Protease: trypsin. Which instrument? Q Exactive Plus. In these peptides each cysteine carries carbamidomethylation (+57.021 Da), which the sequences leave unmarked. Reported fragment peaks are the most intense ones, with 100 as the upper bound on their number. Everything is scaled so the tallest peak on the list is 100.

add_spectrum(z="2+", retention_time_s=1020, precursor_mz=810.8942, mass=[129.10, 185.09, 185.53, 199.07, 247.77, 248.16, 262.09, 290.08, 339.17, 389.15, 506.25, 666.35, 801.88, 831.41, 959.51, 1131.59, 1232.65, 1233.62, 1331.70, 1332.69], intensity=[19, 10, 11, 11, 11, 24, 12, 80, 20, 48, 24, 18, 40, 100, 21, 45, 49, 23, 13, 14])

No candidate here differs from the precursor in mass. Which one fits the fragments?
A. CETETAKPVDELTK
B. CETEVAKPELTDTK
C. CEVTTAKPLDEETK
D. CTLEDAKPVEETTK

CEVTTAKPLDEETK, candidate C. Looking at matched b and y ions, we get 4 for A, 4 for B, 10 for C and 2 for D.

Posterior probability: 99%
Peak annotations:
mz,ion
831.41,y7
290.08,b2
1232.65,y11
389.15,b3
1131.59,y10
801.88,parent-H2O²⁺
248.16,y2
506.25,y4
959.51,y8
129.10,y1-H2O
666.35,y12²⁺
1331.70,y12
262.09,a2